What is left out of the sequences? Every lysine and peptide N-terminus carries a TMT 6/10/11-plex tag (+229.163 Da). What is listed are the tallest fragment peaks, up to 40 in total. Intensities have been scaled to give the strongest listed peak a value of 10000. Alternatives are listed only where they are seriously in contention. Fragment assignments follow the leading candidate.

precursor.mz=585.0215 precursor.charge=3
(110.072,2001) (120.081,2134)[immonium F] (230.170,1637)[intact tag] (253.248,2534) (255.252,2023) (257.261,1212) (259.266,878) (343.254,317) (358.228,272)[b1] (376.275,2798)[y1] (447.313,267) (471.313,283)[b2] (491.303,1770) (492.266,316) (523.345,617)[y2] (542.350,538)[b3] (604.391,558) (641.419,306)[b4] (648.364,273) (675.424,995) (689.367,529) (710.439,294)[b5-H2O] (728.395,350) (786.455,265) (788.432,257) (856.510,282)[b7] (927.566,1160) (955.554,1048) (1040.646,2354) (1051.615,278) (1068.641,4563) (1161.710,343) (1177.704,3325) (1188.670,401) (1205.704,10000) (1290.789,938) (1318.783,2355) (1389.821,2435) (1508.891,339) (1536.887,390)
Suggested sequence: QLAVSAGFNLFK [90%]
Modified residues: only the fixed ones; Molecular formula: C77[13C]8H135N17[15N]2O20; Calculated monoisotopic mass: 1752.0340 Da; Precursor mass error: +4.9 ppm; Cleavages seen: 7 of 11; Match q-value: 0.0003; Order not shown by the fragments: S5-G7, F8-L10
Likely co-fragmented peptide: FDRPPLLHLAFQALDK [z=4] - y2 491.303, b2 492.266, y3 604.391, b3 648.364, y4 675.424, b6 955.554, b7 1068.641, b8 1205.704, b9 1318.783, b10 1389.821, b11 1536.887

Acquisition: Origin (species): Lathyrus oleraceus subsp. oleraceus. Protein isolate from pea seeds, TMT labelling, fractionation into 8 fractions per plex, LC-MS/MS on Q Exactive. Experimental condition: material: seed protein isolate. Protease used: trypsin. Data were collected on Q Exactive.